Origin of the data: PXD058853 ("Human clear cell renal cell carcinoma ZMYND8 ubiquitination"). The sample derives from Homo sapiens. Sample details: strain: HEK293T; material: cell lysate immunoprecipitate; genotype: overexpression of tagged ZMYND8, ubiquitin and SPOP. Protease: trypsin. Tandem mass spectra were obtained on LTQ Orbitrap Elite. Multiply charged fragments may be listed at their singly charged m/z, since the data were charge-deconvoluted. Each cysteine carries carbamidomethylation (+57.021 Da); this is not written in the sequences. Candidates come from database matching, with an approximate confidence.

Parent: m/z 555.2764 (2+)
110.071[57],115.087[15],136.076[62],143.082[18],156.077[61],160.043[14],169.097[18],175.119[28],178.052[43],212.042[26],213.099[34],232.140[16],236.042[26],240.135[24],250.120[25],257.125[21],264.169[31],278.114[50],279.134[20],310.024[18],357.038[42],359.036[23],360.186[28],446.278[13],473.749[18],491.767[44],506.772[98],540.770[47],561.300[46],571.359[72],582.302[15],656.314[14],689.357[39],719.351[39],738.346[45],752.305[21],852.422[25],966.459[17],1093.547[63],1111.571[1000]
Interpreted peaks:
156.077 y1
213.099 y2
582.302 y5
719.351 y6
360.186 y6(2+)
473.749 y8(2+)
278.114 b2
656.314 b5
250.120 a2
110.071 H immonium
136.076 Y immonium
Ranking:
* YNLHQIQGH	90%
Mods: none; Elemental formula: C49H72N16O14; Calculated monoisotopic mass: 1108.5414 Da; Error: -2.8 ppm; Matched intensity: 17%; Cleavages seen: 7 of 8; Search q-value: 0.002; Species: Homo sapiens; Termini: one end was not made by the enzyme; Order not fixed by the main ion series: I6-Q7